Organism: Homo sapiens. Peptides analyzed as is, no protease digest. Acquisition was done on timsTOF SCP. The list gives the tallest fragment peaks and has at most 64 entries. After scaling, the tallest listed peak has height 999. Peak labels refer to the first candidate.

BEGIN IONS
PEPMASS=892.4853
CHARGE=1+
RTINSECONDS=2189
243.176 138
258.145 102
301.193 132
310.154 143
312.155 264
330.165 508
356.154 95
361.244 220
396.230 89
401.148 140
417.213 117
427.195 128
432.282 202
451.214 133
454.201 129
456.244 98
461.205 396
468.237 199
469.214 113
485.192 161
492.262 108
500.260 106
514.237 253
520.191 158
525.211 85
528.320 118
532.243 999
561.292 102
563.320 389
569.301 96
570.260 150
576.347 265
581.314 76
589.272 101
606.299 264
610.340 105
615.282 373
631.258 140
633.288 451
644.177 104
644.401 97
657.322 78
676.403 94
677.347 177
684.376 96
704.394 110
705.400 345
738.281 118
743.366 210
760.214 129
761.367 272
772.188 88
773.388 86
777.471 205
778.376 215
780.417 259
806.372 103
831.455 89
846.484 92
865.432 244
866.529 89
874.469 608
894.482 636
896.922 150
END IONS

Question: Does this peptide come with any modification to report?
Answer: Modifications to report: none.

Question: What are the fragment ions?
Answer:
- b3, 330.165
- y3, 361.244
- TIMA internal, 417.213
- y4, 432.282
- b4, 461.205
- b5-H2O, 514.237
- b5, 532.243
- y5, 563.320
- b6-H2O, 615.282
- b6, 633.288
- y6, 676.403
- b7-H2O, 743.366
- prec-H2O, 874.469

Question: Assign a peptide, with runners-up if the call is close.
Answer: DTIMATKL
Certainty: 99%
Competing matches: n/a

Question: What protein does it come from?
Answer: Protein mono-ADP-ribosyltransferase PARP14 (PARP14, Q460N5), residues 281 to 288.

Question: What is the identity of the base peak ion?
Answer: Assignment for m/z 532.243: b5, i.e. the first 5 residues (DTIMA), charge 1+.

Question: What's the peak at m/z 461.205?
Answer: The ion b4 gives the peak at m/z 461.205; it corresponds to the first 4 residues (DTIM), charge 1+.

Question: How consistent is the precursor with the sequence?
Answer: The m/z should be 892.4808 in theory, so the error is +5.0 ppm.